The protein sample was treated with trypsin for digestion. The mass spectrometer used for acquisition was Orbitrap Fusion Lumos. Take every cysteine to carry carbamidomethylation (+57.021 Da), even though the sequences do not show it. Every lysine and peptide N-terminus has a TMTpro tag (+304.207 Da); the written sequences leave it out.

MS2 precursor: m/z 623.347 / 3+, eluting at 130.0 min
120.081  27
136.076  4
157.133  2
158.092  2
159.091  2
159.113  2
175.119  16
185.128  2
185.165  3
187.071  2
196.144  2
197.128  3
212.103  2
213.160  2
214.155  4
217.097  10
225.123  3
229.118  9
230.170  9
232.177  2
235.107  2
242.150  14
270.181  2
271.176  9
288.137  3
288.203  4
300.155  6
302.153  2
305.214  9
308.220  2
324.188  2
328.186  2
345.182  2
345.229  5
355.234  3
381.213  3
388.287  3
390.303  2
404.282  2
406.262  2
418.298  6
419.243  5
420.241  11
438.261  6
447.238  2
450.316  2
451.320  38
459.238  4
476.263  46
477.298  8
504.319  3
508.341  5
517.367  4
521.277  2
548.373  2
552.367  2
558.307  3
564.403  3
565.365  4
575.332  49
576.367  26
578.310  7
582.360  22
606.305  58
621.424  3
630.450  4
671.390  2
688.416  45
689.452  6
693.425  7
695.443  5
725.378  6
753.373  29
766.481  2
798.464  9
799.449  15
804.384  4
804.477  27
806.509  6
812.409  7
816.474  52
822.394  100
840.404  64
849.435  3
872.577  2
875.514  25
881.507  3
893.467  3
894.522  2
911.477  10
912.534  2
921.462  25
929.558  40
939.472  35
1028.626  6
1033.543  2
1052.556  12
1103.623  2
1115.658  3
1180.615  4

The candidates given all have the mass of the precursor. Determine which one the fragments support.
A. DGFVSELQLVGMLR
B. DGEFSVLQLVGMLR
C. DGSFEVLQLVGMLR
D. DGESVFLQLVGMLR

B = DGEFSVLQLVGMLR.

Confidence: 0.99
Explained peaks:
175.119  y1
288.203  y2
419.243  y3
476.263  y4
575.332  y5
688.416  y6
816.474  y7
929.558  y8
1028.626  y9
1115.658  y10
420.241  b1
606.305  b3
753.373  b4
840.404  b5
939.472  b6
1052.556  b7
1180.615  b8
158.092  y1-NH3
271.176  y2-NH3
459.238  y4-NH3
558.307  y5-NH3
671.390  y6-NH3
799.449  y7-NH3
912.534  y8-NH3
822.394  b5-H2O
921.462  b6-H2O
578.310  a3
725.378  a4
812.409  a5
911.477  a6
185.165  VL-CO internal
187.071  GE internal
213.160  VL internal
214.155  LQ-CO internal
217.097  FS-H2O internal
235.107  FS internal
242.150  LQ internal
270.181  LVG internal
288.137  VGM internal
302.153  GML internal
355.234  LQL internal
120.081  imm. F
305.214  whole tag
Apparently also in the isolation window: TAVLDAIDALMK/3 at m/z 623.71, with y1 451.320, b2 477.298, b3 576.367, y2 582.360, b4 689.452, y3 695.443, y4 766.481, b5 804.477, b6 875.514, y5 881.507, b8 1103.623